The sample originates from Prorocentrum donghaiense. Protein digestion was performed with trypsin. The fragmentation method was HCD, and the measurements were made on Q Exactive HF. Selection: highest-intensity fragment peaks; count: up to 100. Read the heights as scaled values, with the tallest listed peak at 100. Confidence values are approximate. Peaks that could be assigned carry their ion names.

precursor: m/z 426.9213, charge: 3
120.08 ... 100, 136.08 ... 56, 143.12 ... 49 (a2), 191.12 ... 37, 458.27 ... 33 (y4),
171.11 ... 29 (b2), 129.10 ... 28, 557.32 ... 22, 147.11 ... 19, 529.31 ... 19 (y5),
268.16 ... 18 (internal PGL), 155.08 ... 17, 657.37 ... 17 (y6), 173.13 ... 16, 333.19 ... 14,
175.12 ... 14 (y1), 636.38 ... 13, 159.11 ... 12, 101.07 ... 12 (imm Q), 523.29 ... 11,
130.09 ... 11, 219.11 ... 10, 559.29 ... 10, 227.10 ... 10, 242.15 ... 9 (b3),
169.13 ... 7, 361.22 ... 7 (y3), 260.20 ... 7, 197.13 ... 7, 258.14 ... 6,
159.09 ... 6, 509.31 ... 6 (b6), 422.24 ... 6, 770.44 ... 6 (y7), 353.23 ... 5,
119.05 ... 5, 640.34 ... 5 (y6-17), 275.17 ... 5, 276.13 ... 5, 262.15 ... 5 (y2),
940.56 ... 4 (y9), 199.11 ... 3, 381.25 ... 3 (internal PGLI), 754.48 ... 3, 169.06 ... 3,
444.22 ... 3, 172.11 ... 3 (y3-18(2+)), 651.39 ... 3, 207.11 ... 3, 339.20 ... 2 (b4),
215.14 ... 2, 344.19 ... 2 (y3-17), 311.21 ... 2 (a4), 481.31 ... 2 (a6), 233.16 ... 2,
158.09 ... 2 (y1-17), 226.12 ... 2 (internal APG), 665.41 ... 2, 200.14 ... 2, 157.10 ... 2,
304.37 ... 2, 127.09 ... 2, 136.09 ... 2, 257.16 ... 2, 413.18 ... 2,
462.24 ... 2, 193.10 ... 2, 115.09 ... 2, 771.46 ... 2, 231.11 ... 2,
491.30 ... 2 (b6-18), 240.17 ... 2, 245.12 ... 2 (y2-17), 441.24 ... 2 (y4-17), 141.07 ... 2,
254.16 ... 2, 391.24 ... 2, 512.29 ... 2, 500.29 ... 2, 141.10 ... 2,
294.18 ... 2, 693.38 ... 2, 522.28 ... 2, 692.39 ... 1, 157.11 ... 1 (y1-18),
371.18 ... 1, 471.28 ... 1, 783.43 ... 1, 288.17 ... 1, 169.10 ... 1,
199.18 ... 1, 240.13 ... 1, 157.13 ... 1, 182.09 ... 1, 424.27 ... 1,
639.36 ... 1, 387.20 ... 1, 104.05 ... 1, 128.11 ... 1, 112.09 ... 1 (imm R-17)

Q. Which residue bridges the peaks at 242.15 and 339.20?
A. Delta = 97.05; match: proline (P) (residue mass 97.05).

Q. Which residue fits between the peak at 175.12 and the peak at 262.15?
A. A residue mass of 87.03, that of serine (S), matches the observed gap of 87.03.

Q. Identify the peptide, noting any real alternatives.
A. GLAPGLIQAPVSR
Confidence: 0.99

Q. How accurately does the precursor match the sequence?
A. With a calculated m/z of 426.9225, the error comes to -2.7 ppm.

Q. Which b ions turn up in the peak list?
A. b2, b3, b4 and b6.

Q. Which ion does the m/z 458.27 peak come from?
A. m/z 458.27 represents y4, namely the last 4 residues (PVSR), charge 1+.

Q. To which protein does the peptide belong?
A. Mitochondrial carrier protein (PCOR1329_LOCUS81173, A0ABN9Y2V0, Prorocentrum cordatum), residues 77 to 89.